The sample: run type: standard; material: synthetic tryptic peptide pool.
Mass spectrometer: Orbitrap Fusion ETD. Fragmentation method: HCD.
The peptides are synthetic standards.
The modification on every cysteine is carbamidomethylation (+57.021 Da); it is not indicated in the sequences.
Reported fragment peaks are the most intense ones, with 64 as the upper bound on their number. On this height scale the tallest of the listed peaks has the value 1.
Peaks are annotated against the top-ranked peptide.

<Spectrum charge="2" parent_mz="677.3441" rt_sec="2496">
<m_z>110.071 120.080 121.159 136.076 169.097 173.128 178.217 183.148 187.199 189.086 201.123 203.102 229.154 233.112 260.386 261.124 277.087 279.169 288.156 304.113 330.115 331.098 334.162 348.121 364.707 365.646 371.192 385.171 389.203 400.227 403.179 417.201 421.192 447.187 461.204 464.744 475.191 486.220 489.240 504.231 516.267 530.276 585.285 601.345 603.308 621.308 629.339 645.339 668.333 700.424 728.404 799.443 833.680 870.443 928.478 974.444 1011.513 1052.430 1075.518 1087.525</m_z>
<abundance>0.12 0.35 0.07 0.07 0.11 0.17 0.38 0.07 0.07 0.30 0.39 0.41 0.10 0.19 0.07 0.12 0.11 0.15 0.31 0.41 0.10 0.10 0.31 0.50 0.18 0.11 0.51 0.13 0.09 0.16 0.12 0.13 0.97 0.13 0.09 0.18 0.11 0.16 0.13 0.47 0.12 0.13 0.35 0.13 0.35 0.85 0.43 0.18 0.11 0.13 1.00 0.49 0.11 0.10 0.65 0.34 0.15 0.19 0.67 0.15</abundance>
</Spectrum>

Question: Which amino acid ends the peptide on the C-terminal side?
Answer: Phenylalanine, F.

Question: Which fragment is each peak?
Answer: [(120.080, "immonium F"), (279.169, "y2+"), (348.121, "int(AEM(ox))"), (364.707, "b7++"), (400.227, "b8++"), (461.204, "int(AEM(ox)L)"), (464.744, "b9++"), (530.276, "b5+"), (601.345, "a6+"), (629.339, "b6+"), (668.333, "precursor-H2O++"), (728.404, "b7+"), (799.443, "b8+"), (928.478, "b9+"), (1075.518, "b10+")]

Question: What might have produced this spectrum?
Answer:
1. RSSAQVVAEM(ox)LF (0.99)